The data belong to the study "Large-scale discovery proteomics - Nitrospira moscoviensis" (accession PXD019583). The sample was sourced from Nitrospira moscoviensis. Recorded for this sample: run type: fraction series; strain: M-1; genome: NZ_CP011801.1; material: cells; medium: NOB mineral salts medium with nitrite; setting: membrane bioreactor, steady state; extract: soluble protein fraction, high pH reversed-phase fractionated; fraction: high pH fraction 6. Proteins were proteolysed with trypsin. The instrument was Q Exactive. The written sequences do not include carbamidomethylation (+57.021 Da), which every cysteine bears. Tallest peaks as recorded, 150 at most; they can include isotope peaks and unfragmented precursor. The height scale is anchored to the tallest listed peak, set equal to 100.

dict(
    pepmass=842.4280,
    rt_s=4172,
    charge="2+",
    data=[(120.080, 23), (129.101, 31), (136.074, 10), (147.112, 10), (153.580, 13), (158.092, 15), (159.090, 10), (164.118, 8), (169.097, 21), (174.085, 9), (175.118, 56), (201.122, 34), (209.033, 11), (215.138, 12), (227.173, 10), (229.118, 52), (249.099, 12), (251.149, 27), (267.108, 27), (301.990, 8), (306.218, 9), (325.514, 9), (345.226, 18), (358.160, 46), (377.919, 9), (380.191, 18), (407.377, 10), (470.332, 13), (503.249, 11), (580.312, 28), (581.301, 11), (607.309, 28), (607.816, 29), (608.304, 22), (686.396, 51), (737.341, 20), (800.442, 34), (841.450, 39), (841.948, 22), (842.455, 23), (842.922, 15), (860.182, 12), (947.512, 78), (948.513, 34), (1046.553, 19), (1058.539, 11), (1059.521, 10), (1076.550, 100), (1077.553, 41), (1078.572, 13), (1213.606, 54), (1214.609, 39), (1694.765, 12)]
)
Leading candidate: VEELHEFNPMLGLR - almost certain
Formula: C75H118N20O22S
Calculated mass: 1682.8450 Da
Share of listed intensity explained: 68%
Bonds covered: 9 of 13
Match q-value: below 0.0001
Organism: Nitrospira moscoviensis
Precursor neutral mass: 1682.841 Da
Residues whose order the peaks leave open: V1-E2, P9-L11, G12-L13
Labelled peaks: {"1076.550": "y9", "947.512": "y8", "175.118": "y1", "1213.606": "y10", "229.118": "b2", "686.396": "y6", "358.160": "b3", "1077.553": "y9 iso1", "1214.609": "y10 iso1", "800.442": "y7", "948.513": "y8 iso1", "201.122": "a2", "607.816": "y10++ iso1", "607.309": "y10++", "251.149": "internal LH", "267.108": "internal HE", "120.080": "immonium F", "608.304": "b5", "737.341": "b6", "345.226": "y3", "380.191": "internal ELH", "158.092": "y1-NH3", "249.099": "internal HE-H2O", "1058.539": "y9-H2O", "1059.521": "y9-NH3"}